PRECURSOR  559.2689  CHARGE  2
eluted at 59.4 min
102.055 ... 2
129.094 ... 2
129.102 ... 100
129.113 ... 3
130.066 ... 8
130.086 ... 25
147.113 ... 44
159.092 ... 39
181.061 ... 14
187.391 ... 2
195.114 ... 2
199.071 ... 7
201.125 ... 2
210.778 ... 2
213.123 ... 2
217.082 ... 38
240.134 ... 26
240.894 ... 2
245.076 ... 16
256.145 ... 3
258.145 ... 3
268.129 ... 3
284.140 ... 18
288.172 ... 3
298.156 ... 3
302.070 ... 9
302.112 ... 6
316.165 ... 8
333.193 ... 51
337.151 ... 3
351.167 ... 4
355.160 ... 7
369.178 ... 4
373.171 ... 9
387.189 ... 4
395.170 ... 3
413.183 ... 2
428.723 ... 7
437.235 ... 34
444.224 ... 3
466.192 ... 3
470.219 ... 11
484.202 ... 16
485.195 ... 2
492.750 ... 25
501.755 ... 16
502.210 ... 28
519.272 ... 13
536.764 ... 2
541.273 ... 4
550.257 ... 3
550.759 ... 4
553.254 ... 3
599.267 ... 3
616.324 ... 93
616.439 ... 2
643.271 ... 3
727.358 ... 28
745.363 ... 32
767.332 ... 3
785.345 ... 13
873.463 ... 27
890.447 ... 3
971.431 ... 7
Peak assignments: 147.113 y1, 333.193 y2, 519.272 y3, 616.324 y4, 745.363 y5, 873.463 y6, 437.235 y6++, 501.755 y7++, 245.076 b2, 373.171 b3, 502.210 b4, 599.267 b5, 785.345 b6, 971.431 b7, 129.102 y1-H2O, 130.086 y1-NH3, 316.165 y2-NH3, 727.358 y5-H2O, 428.723 y6-NH3++, 492.750 y7-H2O++, 355.160 b3-H2O, 484.202 b4-H2O, 767.332 b6-H2O, 217.082 a2, 550.759 precursor-NH3++, 240.134 int(EK-H2O), 256.145 int(PW-CO), 258.145 int(EK), 284.140 int(PW), 369.178 int(EKE-H2O), 387.189 int(EKE), 395.170 int(EPW-H2O), 413.183 int(EPW), 470.219 int(PWW), 541.273 int(KEPW), 102.055 immonium E, 159.092 immonium W
Call: DEKEPWWK
Confidence in the match: confident, 99%
Mods: none
Molecular formula: C53H72N12O15
Calculated monoisotopic mass: 1116.5240 Da
Share of listed intensity explained: 89%
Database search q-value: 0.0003
Residues whose order the peaks leave open: none

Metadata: Biological source: Arabidopsis thaliana. Cleaved with trypsin. Acquisition: HCD on Q Exactive HF.